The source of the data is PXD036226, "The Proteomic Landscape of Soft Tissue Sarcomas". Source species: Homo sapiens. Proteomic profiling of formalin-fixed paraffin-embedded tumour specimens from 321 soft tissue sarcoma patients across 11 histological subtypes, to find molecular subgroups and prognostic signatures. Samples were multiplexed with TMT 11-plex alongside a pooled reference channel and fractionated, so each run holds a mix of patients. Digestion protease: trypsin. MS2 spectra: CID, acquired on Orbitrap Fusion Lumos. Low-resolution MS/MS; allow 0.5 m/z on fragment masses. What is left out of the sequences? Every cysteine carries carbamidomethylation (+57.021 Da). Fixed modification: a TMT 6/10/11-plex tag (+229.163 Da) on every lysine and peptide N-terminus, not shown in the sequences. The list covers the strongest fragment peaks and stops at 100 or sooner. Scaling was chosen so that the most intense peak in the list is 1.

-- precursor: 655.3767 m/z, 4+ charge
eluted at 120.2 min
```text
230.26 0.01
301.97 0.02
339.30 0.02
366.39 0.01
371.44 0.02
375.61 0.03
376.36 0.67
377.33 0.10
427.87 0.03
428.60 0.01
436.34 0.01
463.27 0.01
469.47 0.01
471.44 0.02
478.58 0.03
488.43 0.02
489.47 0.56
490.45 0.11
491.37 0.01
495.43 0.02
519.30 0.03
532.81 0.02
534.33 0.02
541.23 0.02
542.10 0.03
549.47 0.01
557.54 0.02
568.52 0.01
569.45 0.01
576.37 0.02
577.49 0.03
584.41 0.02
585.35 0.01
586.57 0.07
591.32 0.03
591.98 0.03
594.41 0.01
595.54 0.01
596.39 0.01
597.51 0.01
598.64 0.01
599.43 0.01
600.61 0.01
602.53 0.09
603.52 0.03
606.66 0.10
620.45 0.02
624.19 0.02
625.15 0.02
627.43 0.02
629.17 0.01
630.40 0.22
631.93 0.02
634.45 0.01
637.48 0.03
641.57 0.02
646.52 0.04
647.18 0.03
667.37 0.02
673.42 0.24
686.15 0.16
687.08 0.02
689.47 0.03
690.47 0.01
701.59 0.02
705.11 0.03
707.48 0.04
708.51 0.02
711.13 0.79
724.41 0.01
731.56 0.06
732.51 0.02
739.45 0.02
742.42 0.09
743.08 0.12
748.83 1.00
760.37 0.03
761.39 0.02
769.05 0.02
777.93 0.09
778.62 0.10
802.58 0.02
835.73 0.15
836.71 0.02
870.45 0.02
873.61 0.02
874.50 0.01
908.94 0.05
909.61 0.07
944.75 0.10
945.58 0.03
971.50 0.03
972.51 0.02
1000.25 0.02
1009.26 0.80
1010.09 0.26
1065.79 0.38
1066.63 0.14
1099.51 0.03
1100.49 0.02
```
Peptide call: HLNFLTSEQALADFAELIK
Probability correct: 99%
Next best: none
Formula: C115[13C]8H194N26[15N]2O34
Precursor mass error: +9.8 ppm
Explained intensity: 44%
Cleavages seen: 10 of 18
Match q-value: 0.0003
Source protein: Lysosomal Pro-X carboxypeptidase (PRCP, P42785)
Residues: 141-159
Taxon: Homo sapiens
Residues the ladder does not order: H1-L5, T6-A10
Interpreted peaks: y1 376.36, y1 13C 377.33, b5 2+ 427.87, y2-H2O 471.44, y2 489.47, y2 13C 490.45, b3-H2O 576.37, y3 602.53, y3 13C 603.52, y9 2+ 625.15, b10 2+ 686.15, y4 731.56, y4 13C 732.51, b11 2+ 742.42, b12 2+ 777.93, y5 802.58, b13 2+ 835.73, b15 2+ 944.75, b16 2+ 1009.26, b17 2+ 1065.79